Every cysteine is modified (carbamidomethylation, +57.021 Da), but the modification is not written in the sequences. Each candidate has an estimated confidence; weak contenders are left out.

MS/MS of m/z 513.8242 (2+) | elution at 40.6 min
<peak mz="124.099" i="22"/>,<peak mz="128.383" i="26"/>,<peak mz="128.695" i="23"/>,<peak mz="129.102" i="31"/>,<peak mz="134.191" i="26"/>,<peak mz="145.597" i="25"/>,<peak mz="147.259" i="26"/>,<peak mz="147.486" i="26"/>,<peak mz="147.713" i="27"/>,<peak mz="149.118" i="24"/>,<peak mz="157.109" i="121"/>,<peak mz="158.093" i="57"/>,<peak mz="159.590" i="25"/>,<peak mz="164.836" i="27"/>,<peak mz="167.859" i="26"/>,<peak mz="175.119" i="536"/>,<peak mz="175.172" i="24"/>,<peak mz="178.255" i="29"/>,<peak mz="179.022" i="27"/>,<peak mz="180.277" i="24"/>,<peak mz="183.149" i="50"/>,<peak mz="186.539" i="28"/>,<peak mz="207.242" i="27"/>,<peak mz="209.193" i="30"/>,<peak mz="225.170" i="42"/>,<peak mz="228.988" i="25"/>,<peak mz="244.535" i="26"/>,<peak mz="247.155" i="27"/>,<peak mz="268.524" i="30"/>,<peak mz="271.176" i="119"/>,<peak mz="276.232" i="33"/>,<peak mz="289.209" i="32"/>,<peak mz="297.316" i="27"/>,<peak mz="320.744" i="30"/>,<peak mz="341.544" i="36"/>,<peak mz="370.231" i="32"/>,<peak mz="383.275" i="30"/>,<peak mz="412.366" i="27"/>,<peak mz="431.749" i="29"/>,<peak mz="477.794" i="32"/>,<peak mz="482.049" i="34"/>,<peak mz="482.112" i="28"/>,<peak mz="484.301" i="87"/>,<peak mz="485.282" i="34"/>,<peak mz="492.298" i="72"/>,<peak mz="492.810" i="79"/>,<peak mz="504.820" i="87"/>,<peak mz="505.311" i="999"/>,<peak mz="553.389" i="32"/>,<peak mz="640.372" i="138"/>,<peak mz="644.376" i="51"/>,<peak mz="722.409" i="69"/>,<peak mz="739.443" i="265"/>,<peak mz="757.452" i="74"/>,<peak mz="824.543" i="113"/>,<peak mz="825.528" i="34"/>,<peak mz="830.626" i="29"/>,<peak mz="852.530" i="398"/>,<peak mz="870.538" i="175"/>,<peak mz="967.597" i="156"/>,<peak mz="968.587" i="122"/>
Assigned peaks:
y1	175.119
y5	644.376
y6	757.452
y7	870.538
b3	383.275
b5	640.372
b6	739.443
b6^2+	370.231
b7	852.530
y1-18	157.109
y1-17	158.093
y2-17	271.176
b6-17	722.409
parent-18^2+	504.820
parent-17^2+	505.311
Best hit: RLIEQVIR
Conf.: confident
Formula: C45H83N15O12
Monoisotopic mass: 1025.6346 Da
Precursor error: -0.7 ppm
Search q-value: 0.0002
Source protein: Pre-mRNA-processing factor 19 (prp19, O14011)
Position in protein: 26-33
Order taken from the database: E4-Q5

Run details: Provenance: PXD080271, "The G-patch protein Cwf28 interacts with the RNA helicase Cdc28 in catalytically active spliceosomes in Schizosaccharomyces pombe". Material from Schizosaccharomyces pombe was analysed. Recorded for this sample: strain: h- cwf28-TAP::KanMX4; genotype: Cwf28 C-terminally TAP-tagged; material: tandem affinity purification eluate from cells; treatment: bait: Cwf28-TAP; medium: YE + 5S, 32 °C; extract: tandem affinity purification, tryptic digest. Peptides were generated by digestion with trypsin. Precursors were fragmented using HCD; instrument: LTQ Orbitrap Elite.